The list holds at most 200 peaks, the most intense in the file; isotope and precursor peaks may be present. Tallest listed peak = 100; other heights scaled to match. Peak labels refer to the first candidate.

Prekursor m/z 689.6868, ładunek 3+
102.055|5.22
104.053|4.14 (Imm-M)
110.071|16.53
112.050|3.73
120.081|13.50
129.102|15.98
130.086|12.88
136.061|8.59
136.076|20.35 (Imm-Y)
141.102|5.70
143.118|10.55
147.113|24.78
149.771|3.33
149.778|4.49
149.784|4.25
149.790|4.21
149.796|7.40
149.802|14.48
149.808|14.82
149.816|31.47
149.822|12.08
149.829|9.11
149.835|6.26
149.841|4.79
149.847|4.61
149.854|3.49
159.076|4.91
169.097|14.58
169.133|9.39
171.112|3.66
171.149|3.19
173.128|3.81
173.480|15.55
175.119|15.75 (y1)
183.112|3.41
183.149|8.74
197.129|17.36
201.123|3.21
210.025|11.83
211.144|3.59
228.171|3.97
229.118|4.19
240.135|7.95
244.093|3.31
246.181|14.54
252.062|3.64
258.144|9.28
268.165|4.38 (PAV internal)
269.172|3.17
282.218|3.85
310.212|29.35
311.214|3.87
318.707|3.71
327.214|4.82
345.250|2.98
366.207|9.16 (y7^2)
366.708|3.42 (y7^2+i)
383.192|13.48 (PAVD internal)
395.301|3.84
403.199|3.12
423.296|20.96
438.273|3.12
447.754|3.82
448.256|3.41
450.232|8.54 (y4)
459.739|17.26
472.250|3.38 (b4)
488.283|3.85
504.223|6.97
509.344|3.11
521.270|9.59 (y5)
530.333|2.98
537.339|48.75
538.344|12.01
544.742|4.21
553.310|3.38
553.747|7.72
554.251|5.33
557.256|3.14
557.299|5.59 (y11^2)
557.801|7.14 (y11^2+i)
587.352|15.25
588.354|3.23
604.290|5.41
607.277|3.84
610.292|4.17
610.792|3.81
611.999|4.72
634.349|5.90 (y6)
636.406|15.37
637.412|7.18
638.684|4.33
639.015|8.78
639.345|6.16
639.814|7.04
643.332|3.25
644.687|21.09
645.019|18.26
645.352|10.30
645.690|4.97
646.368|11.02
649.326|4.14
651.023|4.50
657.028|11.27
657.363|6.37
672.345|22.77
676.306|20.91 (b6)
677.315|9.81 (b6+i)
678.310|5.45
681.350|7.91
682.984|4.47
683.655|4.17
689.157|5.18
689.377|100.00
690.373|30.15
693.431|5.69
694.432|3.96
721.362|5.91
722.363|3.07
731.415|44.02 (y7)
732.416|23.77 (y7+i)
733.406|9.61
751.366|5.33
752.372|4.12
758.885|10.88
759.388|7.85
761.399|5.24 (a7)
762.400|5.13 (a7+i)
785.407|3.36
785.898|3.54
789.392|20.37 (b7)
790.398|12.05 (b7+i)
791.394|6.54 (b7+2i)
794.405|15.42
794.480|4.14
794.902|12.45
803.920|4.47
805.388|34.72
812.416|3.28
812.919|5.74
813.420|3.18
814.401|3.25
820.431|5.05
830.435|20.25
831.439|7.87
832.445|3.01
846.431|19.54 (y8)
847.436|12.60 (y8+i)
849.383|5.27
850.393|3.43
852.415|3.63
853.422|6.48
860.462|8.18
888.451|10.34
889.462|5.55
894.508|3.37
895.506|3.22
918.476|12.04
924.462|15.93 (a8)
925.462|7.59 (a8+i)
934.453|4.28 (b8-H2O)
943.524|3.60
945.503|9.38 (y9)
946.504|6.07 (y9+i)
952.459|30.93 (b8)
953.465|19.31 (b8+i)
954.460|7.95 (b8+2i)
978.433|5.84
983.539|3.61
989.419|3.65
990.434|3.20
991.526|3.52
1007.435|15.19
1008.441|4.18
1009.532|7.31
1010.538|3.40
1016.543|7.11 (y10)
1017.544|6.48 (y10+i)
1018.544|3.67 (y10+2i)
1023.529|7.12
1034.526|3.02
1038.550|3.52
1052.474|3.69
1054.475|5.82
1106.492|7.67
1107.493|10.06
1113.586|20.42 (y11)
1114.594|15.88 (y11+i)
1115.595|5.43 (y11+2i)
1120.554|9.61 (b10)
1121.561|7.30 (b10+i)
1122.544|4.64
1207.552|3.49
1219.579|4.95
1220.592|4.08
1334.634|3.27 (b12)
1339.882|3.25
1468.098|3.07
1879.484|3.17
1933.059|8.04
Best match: RISDM[Oxidation]GLYPAVDPLASTSR via the M+2 peak
How sure: confident, 99%
Runners-up: n/a
Mods: oxidation on M5 | Intensity explained: 26% | Cleavages seen: 12 of 18 | From protein: ATP synthase subunit beta (atpD, T0BYW2) | Protein positions: 329-347 | Residues whose order the peaks leave open: R1-D4, M5-G6, S16-S18

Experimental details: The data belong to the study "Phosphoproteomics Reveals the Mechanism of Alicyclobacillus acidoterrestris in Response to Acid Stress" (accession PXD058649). The sample was taken from Alicyclobacillus acidoterrestris. The study asks how the juice-spoilage bacterium Alicyclobacillus acidoterrestris responds to acid stress at the level of protein phosphorylation. Log-phase cells were moved into medium at pH 2.0, 2.5, 3.0 or 4.0 (control) for 20 or 60 minutes and analysed by quantitative phosphoproteomics. Sample details: material: cells; medium: AAM medium. Digestion was done with trypsin. Fragmentation was carried out by HCD, with Q Exactive HF as the instrument.